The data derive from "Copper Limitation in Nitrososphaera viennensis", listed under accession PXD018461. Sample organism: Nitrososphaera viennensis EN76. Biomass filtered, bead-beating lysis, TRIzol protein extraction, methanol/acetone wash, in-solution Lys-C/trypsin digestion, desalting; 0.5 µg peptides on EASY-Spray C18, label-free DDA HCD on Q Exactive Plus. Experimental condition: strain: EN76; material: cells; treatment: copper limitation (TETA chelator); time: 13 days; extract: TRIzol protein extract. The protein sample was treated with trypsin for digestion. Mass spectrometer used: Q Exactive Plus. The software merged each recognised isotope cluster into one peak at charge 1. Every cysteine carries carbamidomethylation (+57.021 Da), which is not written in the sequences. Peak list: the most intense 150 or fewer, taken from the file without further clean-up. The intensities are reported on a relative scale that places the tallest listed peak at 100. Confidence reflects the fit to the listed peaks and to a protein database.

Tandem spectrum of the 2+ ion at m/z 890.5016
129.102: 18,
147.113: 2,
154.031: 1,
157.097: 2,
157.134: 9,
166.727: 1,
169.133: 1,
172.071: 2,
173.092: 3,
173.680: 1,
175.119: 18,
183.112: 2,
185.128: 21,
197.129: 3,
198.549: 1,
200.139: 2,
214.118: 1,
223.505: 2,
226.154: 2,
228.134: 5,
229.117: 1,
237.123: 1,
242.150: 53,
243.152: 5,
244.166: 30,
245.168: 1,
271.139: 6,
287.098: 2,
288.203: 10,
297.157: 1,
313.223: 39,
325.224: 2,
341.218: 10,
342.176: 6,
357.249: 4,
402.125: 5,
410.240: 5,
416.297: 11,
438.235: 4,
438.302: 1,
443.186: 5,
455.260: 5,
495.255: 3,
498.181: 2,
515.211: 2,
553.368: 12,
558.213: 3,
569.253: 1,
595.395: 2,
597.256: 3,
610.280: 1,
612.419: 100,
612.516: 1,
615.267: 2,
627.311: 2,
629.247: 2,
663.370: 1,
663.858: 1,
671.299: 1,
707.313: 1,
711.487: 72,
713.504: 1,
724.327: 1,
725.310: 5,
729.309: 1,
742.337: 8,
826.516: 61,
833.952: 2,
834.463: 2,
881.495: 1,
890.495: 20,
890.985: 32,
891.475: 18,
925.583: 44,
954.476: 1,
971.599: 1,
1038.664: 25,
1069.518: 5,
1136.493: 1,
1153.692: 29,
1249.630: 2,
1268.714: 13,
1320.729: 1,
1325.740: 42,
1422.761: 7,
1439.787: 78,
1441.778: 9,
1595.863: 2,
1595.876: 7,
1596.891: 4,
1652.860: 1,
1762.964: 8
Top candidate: IAGVNGDDLVDVPVKIR
Estimated probability: 99%
Chemical formula: C78H134N22O25
Precursor mass error: -0.2 ppm
Share of listed intensity explained: 81%
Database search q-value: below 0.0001
From protein: YtkA-like domain-containing protein (NVIE_014270, A0A060HR58)
Protein's organism: Nitrososphaera viennensis
Order taken from the database: P13-V14
Matched peaks:
* 175.119 = y1
* 288.203 = y2
* 416.297 = y3
* 612.419 = y5
* 711.487 = y6
* 826.516 = y7
* 925.583 = y8
* 1038.664 = y9
* 1153.692 = y10
* 1268.714 = y11
* 1325.740 = y12
* 663.370 = y12^2+
* 1439.787 = y13
* 1595.876 = y15
* 833.952 = y16^2+
* 185.128 = b2
* 242.150 = b3
* 341.218 = b4
* 455.260 = b5
* 627.311 = b7
* 742.337 = b8
* 1069.518 = b11
* 595.395 = y5-NH3
* 1422.761 = y13-NH3
* 438.235 = b5-NH3
* 495.255 = b6-NH3
* 610.280 = b7-NH3
* 724.327 = b8-H2O
* 725.310 = b8-NH3
* 157.134 = a2
* 313.223 = a4
* 881.495 = precursor-H2O^2+
* 890.495 = precursor^2+
* 129.102 = internal GV-CO
* 157.097 = internal GV
* 169.133 = internal VP-CO
* 172.071 = internal NG
* 197.129 = internal VP
* 214.118 = internal VN
* 228.134 = internal AGV
* 229.117 = internal DL
* 271.139 = internal GVN
* 287.098 = internal NGD
* 325.224 = internal PVK
* 342.176 = internal AGVN
* 402.125 = internal NGDD
* 243.152 = b3 isotope
* 1596.891 = y15 isotope